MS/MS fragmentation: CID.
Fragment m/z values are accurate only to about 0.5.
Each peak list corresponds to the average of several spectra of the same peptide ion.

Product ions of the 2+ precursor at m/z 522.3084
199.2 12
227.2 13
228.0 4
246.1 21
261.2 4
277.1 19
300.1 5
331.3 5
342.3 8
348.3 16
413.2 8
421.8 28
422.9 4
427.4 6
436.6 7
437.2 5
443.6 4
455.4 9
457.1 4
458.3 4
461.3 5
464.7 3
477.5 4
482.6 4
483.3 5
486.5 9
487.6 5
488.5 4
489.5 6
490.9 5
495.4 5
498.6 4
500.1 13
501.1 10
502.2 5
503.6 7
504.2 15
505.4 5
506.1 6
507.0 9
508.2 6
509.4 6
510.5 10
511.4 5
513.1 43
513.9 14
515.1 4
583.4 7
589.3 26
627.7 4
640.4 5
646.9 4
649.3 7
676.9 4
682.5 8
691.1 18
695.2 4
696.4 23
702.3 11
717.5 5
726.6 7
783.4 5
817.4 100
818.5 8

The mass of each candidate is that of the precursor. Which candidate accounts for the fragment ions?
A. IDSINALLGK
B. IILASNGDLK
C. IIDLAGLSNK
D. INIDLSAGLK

C. Count of matched b and y ions: 1 for A, 3 for B, 12 for C and 1 for D.

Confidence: confident, 99%
Fragment matches: y8 = 817.4; prec-H2O(2+) = 513.1; y6 = 589.3; b7 = 696.4; y3 = 348.3; b2 = 227.2; a2 = 199.2; y7 = 702.3; b4 = 455.4; b3 = 342.3; y8 M+1 = 818.5; b6 = 583.4; b4-H2O = 437.2; b8 = 783.4; y4 = 461.3; y2 = 261.2